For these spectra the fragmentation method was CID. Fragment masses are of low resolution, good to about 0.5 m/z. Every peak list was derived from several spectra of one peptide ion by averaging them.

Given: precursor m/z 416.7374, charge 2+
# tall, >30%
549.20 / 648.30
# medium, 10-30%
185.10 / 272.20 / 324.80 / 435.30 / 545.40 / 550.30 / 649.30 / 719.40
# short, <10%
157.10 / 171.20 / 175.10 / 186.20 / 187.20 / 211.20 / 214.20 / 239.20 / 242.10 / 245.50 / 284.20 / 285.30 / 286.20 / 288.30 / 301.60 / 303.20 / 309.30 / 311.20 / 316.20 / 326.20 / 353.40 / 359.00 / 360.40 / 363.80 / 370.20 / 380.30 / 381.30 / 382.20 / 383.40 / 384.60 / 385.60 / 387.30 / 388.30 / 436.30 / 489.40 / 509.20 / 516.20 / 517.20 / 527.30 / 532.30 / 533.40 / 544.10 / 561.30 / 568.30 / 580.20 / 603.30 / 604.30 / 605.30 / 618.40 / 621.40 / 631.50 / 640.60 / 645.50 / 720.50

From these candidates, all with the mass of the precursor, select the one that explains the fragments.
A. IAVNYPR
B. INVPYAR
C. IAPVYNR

A
Ion types: b and y; matched: 11 for A, 5 for B and 8 for C.

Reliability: near certain
Peak identities: y1 at 175.10, b2 at 185.10, y2 at 272.20, b3 at 284.20, y5^2 at 324.80, b4-NH3 at 381.30, y3 at 435.30, y3+i at 436.30, y4-NH3 at 532.30, y4 at 549.20, y4+i at 550.30, b5 at 561.30, y5 at 648.30, y5+i at 649.30, y6 at 719.40, y6+i at 720.50